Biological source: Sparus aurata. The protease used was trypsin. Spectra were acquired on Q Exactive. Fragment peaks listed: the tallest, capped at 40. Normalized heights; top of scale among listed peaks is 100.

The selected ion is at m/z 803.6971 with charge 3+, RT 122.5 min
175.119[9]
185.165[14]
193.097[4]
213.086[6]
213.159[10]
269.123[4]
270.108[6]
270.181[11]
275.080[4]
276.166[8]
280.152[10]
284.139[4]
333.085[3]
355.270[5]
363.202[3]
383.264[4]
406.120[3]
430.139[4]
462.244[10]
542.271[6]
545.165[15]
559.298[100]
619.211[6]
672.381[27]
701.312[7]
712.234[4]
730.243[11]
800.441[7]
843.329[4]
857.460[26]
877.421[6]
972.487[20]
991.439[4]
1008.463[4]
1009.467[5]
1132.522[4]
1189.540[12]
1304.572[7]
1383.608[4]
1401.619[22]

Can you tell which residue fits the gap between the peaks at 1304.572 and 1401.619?
The gap comes to 97.047. The residue that fits is proline (P), residue mass 97.053.

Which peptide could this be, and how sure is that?
  IVGIGYNC(cam)MPN(deam)GC(cam)DGQLPWTR (99%)

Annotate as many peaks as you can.
175.12 y1, 185.17 a2, 213.09 PN(deam) internal, 213.16 b2, 270.11 PN(deam)G internal, 270.18 b3, 275.08 NC(cam) internal, 276.17 y2, 280.15 y4^2, 284.14 PW internal, 333.09 N(deam)GC(cam) internal, 355.27 a4, 383.26 b4, 406.12 NC(cam)M internal, 430.14 PN(deam)GC(cam) internal, 462.24 y3, 542.27 y4-NH3, 545.17 PN(deam)GC(cam)D internal, 559.30 y4, 672.38 y5, 701.31 y12^2, 800.44 y6, 857.46 y7, 877.42 b8, 972.49 y8, 991.44 b9-NH3, 1008.46 b9, 1009.47 b9 M+1, 1132.52 y9, 1189.54 y10, 1304.57 y11, 1383.61 y12-H2O, 1401.62 y12

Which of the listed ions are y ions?
y1, y2, y3, y4, y5, y6, y7, y8, y9, y10, y11 and y12.

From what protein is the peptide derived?
Deoxycytidylate deaminase (A0A671VWI1), residues 26 to 46 (not unique: other genes encoding it, 1).

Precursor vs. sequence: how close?
Against the calculated m/z of 803.6977, the error is -0.7 ppm.

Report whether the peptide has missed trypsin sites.
No, none.